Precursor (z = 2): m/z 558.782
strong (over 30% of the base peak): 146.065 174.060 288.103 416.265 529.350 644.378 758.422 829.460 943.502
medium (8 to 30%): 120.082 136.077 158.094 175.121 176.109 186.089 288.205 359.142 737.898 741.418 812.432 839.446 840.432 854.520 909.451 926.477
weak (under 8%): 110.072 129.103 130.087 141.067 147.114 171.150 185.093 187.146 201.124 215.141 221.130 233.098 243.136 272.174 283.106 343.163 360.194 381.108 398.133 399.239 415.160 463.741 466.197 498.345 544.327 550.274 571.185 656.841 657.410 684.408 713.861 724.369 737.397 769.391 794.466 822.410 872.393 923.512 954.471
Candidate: (ac)-MNANDLQLR
P(correct): 0.99
Calculated mass: 1115.5393 Da | Explained intensity: 68% | Protein: Tyrosine-protein kinase BTK (BTK, Q06187) | Protein's organism: Homo sapiens | Precursor neutral mass: 1115.549 Da | Residues the ladder does not order: none
Matched peaks: 758.422: y6 | 288.103: b2 | 529.350: y4 | 174.060: b1 | 829.460: y7 | 146.065: a1 | 644.378: y5 | 943.502: y8 | 416.265: y3 | 926.477: y8-NH3 | 158.094: y1-NH3 | 175.121: y1 | 288.205: y2 | 186.089: internal NA | 359.142: b3 | 812.432: y7-NH3 | 415.160: internal NAND | 571.185: b5-NH3 | 463.741: y8-NH3²⁺ | 550.274: parent-NH3²⁺ | 343.163: internal NDL | 399.239: y3-NH3

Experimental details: The analysed material came from Homo sapiens. Fragmentation used: HCD.